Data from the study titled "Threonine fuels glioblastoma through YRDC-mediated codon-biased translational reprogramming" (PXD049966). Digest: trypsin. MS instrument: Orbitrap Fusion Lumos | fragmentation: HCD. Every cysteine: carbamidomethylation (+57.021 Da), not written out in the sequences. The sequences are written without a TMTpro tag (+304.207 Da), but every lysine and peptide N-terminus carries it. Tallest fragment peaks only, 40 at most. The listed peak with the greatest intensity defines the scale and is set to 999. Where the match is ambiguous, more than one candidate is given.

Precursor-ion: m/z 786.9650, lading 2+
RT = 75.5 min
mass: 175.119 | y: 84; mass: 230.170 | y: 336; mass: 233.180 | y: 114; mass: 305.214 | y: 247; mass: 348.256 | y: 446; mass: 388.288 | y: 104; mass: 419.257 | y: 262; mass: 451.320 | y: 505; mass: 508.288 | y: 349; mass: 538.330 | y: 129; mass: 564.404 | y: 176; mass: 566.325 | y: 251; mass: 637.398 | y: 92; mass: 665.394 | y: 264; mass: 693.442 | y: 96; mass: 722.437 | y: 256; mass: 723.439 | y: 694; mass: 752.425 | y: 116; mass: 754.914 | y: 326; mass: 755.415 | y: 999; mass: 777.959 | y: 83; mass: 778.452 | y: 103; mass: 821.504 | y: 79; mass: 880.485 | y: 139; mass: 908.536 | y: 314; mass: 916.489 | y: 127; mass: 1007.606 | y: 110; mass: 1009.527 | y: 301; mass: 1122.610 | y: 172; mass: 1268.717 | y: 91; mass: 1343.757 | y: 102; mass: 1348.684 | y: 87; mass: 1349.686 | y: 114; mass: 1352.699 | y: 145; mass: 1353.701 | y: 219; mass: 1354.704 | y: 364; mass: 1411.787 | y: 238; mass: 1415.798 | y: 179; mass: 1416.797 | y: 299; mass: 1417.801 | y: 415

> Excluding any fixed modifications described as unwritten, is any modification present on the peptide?
No.

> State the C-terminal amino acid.
Lysine (K).

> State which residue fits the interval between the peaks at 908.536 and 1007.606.
The difference is 99.070, which corresponds to valine (V), residue mass 99.068.

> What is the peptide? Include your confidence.
NFVSQELK (confidence 99%)

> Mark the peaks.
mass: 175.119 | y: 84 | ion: n/a; mass: 230.170 | y: 336 | ion: n/a; mass: 233.180 | y: 114 | ion: n/a; mass: 305.214 | y: 247 | ion: tag ion; mass: 348.256 | y: 446 | ion: n/a; mass: 388.288 | y: 104 | ion: n/a; mass: 419.257 | y: 262 | ion: b1; mass: 451.320 | y: 505 | ion: y1; mass: 508.288 | y: 349 | ion: n/a; mass: 538.330 | y: 129 | ion: a2; mass: 564.404 | y: 176 | ion: y2; mass: 566.325 | y: 251 | ion: b2; mass: 637.398 | y: 92 | ion: a3; mass: 665.394 | y: 264 | ion: b3; mass: 693.442 | y: 96 | ion: y3; mass: 722.437 | y: 256 | ion: n/a; mass: 723.439 | y: 694 | ion: n/a; mass: 752.425 | y: 116 | ion: b4; mass: 754.914 | y: 326 | ion: n/a; mass: 755.415 | y: 999 | ion: n/a; mass: 777.959 | y: 83 | ion: prec-H2O^2; mass: 778.452 | y: 103 | ion: prec-NH3^2; mass: 821.504 | y: 79 | ion: y4; mass: 880.485 | y: 139 | ion: b5; mass: 908.536 | y: 314 | ion: y5; mass: 916.489 | y: 127 | ion: n/a; mass: 1007.606 | y: 110 | ion: y6; mass: 1009.527 | y: 301 | ion: b6; mass: 1122.610 | y: 172 | ion: b7; mass: 1268.717 | y: 91 | ion: n/a; mass: 1343.757 | y: 102 | ion: n/a; mass: 1348.684 | y: 87 | ion: n/a; mass: 1349.686 | y: 114 | ion: n/a; mass: 1352.699 | y: 145 | ion: n/a; mass: 1353.701 | y: 219 | ion: n/a; mass: 1354.704 | y: 364 | ion: n/a; mass: 1411.787 | y: 238 | ion: n/a; mass: 1415.798 | y: 179 | ion: n/a; mass: 1416.797 | y: 299 | ion: n/a; mass: 1417.801 | y: 415 | ion: n/a

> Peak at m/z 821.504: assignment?
The m/z 821.504 peak is y4, meaning the last 4 residues (QELK), charge 1+.

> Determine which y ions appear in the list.
y1, y2, y3, y4, y5 and y6.

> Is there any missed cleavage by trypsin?
No site was missed.

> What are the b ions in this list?
b1, b2, b3, b4, b5, b6 and b7.